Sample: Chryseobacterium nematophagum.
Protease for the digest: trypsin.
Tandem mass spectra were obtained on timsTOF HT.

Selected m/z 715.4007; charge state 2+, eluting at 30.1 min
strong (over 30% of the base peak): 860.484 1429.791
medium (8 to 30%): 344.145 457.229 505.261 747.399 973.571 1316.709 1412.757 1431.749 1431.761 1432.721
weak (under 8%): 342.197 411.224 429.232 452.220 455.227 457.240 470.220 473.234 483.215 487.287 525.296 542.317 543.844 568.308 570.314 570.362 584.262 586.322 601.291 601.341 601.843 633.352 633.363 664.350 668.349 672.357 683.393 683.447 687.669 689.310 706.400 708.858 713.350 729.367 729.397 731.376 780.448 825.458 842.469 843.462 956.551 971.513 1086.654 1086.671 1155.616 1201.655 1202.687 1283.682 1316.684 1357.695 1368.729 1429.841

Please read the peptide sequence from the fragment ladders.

The uncharged mass of the precursor at m/z 715.4007 (2+) is 1428.787 Da.

y ladder as read from the C-terminus, with water plus a proton (19.018) as the base:
y? 505.261: +486.243 = an open gap
y? 633.352: +128.091 = K
y? 747.399: +114.047 = N
y? 860.484: +113.085 = L/I
y? 973.571: +113.087 = L/I
y? 1086.654: +113.083 = L/I
y? 1316.709: +230.055 = maybe D + D
Intact peptide (MH+) less the final y ion: 113.09 = L/I

Beginning at a proton (1.007), read the b ions from the N-terminus:
b? 344.145: +343.138 = an open gap
b? 457.229: +113.084 = L/I
b? 570.314: +113.085 = L/I
b? 683.393: +113.079 = L/I
b? 1155.616: +472.223 = an open gap
b? 1283.682: +128.066 = Q
From the last b ion to the whole peptide (MH+ - H2O): 128.10 = K

Between the cleavages of b 1155.616 and y 505.261, by the precursor mass: 230.08 = a gap (could be E + T, in either order)

Result: L(230.055 Da)LLLNK(230.08 Da)QK, incomplete where a mass is shown. L stands for leucine or isoleucine, which have the same mass.

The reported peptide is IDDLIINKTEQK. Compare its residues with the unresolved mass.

Gap 230.055 -> DD (230.054)
Gap 230.08 -> TE (230.090)
The peptide's calculated mass is 1428.782 Da.

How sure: near certain, 99%
Peaks accounted for:
344.145 → b3
429.232 → a4
457.229 → b4
473.234 → internal-NKTE
487.287 → y8^2
505.261 → y4
542.317 → a5
570.314 → b5
601.341 → y10^2
601.843 → y10^2 isotope
633.352 → y5
683.393 → b6
706.400 → p-H2O^2
729.397 → y6-H2O
747.399 → y6
842.469 → y7-H2O
843.462 → y7-NH3
860.484 → y7
956.551 → y8-NH3
973.571 → y8
1086.654 → y9
1155.616 → b10
1283.682 → b11
1316.709 → y11
1429.791 → p